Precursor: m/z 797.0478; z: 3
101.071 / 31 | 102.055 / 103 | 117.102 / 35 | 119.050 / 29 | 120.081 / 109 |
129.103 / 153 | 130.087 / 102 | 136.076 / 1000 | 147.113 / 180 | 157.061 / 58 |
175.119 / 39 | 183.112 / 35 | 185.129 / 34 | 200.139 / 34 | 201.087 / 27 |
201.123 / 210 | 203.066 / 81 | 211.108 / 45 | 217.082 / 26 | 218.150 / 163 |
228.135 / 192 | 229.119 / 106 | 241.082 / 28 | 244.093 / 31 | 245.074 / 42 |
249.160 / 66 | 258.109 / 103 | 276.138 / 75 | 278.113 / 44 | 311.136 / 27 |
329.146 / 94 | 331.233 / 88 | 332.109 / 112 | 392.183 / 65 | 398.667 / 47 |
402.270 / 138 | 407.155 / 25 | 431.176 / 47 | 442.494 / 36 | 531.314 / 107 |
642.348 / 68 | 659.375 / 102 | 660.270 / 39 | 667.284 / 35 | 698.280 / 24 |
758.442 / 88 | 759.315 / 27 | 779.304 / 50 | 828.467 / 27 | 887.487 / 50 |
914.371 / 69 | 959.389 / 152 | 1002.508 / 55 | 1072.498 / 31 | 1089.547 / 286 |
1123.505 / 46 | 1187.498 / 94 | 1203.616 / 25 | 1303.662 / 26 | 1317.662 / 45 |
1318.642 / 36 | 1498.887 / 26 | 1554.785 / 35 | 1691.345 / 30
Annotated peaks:
147.113 y1 +K
218.150 y2 +A
331.233 y3 +L
402.270 y4 +A
531.314 y5 +E
659.375 y6 +Q
758.442 y7 +V
887.487 y8 +E
1002.508 y9 +D
1089.547 y10 +S
1317.662 y12 +DI
276.138 b2 +M(+15.99)K
667.284 b5 +NYN
398.667 b6(2+) +E
959.389 b7 +Y
1187.498 b9 +LD
129.103 y1-18
130.087 y1-17
200.139 y2-18
201.123 y2-17
642.348 y6-17
1072.498 y10-17
779.304 b6-17
1123.505 b9-64
185.129 AL internal
201.087 EA internal
203.066 SD internal
228.135 VQ internal
229.119 LD internal
244.093 NE internal
258.109 QE internal
278.113 NY internal
311.136 QEA-18 internal
329.146 QEA internal
332.109 SDE internal
392.183 YLD internal
407.155 YNE internal
431.176 DISD internal
101.071 Imm-Q
102.055 Imm-E
136.076 Imm-Y
ID: M(+15.99)KNYNEYLDISDEVQEALAK (confidence 99%)
Molecular formula: C103H161N25O38S
Explained intensity: 83%
Protein: Pseudouridine-5'-phosphate glycosidase (yeiN, A0A0B7GQT0)

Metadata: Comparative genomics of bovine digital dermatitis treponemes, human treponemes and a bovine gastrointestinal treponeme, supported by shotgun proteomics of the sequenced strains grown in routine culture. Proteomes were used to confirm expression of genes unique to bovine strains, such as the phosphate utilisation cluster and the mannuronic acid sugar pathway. Experimental condition: material: cell pellet. The digestion used trypsin. Acquired on Q Exactive.